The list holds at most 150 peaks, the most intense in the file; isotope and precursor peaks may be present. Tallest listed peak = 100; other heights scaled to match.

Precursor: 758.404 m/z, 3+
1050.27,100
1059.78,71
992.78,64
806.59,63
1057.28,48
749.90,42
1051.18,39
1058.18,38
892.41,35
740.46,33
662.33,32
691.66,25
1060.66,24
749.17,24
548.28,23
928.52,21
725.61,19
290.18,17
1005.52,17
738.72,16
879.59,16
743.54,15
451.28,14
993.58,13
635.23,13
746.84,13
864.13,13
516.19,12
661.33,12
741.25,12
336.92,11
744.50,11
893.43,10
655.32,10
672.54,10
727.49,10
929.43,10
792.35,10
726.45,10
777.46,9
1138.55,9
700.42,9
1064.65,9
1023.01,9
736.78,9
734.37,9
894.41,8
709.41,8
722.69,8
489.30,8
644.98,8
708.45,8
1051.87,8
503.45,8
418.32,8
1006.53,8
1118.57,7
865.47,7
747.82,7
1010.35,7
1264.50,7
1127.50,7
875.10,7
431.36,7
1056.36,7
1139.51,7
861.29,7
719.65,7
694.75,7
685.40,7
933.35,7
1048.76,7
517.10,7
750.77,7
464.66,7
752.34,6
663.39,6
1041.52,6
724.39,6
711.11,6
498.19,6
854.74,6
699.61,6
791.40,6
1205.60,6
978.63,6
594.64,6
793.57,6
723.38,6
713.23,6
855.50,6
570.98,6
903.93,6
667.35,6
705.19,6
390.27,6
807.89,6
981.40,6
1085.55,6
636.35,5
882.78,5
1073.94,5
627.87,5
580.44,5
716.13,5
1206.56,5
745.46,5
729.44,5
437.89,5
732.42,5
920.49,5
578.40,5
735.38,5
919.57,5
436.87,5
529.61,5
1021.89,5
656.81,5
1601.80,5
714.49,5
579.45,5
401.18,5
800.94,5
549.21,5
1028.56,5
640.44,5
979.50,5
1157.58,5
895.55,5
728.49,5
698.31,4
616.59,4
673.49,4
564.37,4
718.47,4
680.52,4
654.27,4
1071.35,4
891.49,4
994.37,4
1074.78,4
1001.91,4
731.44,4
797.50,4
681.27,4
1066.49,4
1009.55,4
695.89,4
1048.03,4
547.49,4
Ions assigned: 290.18: y2 +DR; 516.19: y4 +PE; 672.54: y5 +R; 336.92: y5 2+; 635.23: y11 2+; 691.66: y12 2+ +I; 806.59: y14 2+ +TE; 864.13: y15 2+ +D; 418.32: b1 +[TMTpro]-I; 662.33: b3 +ED; 892.41: b5 +TE; 1005.52: b6 +I; 1118.57: b7 +I; 1205.60: b8 +S; 736.78: b11 2+ +PVA; 1601.80: b12 +E; 879.59: b13 2+ +R; 992.78: b15 2+ +PE; 1050.27: b16 2+ +D; 655.32: y5-NH3; 1138.55: y10-NH3; 746.84: y13-H2O 2+; 792.35: b12-H2O 2+; 390.27: a1; 663.39: b3 13C; 673.49: y5 13C; 893.43: b5 13C; 1006.53: b6 13C; 1139.51: y10-NH3 13C; 1206.56: b8 13C
Peptide: [TMTpro]-IEDTEIISPVAERPEDR
Confidence: very strong, 99%
PTMs: a TMTpro tag on the N-terminus
Chemical formula: C91[13C]7H162N24[15N]2O35
Theoretical neutral mass: 2272.1871 Da
Backbone bonds with an ion: 12 of 16
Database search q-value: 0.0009
Taxon: Homo sapiens
Precursor neutral mass: 2272.190 Da

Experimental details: The origin of the sample is Homo sapiens. The sample: strain: neuroblastoma cell line expressing inducible ALK-BirA*; material: cells; extract: streptavidin pull-down of biotinylated proteins. Cleavage enzyme: trypsin. Instrument = Orbitrap Fusion Lumos; fragmentation = CID. Low-resolution MS/MS; allow 0.5 m/z on fragment masses.